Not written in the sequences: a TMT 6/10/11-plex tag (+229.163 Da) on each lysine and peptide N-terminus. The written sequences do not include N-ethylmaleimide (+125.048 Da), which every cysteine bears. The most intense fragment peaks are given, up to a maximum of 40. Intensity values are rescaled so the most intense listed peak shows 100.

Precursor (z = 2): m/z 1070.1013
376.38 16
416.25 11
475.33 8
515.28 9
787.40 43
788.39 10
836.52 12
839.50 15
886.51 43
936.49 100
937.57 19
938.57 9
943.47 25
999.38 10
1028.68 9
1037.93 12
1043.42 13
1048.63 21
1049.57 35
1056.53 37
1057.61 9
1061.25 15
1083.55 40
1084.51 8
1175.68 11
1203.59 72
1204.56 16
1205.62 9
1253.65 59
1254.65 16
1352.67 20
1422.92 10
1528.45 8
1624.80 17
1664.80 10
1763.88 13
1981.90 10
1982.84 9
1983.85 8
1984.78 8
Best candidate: GEVSGQVGLFPSNYVK
P(correct): 99%
Modifications: only the fixed ones; Precursor error: +4.8 ppm; Matched intensity: 78%; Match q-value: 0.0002; Source protein: Intersectin-1 (Itsn1, Q9Z0R4); Protein positions: 1188-1203; Species: Mus musculus; Measured neutral mass: 2138.188 Da; Order not fixed by the main ion series: G1-E2, S4-Q6, S12-Y14
Peak labels: 376.38 (y1), 416.25 (b2), 475.33 (y2), 515.28 (b3), 787.40 (b6), 788.39 (b6 M+1), 839.50 (y5), 886.51 (b7), 936.49 (y6), 937.57 (y6 M+1), 943.47 (b8), 1056.53 (b9), 1057.61 (b9 M+1), 1061.25 (precursor-H2O++), 1083.55 (y7), 1084.51 (y7 M+1), 1175.68 (a10), 1203.59 (b10), 1204.56 (b10 M+1), 1253.65 (y9), 1254.65 (y9 M+1), 1352.67 (y10), 1624.80 (y13), 1664.80 (b14), 1763.88 (b15)

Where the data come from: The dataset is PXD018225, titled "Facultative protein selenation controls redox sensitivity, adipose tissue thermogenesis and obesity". Origin (species): Mus musculus. Protease: trypsin. These are CID spectra acquired on LTQ Orbitrap Velos. Fragment masses are of low resolution, good to about 0.5 m/z.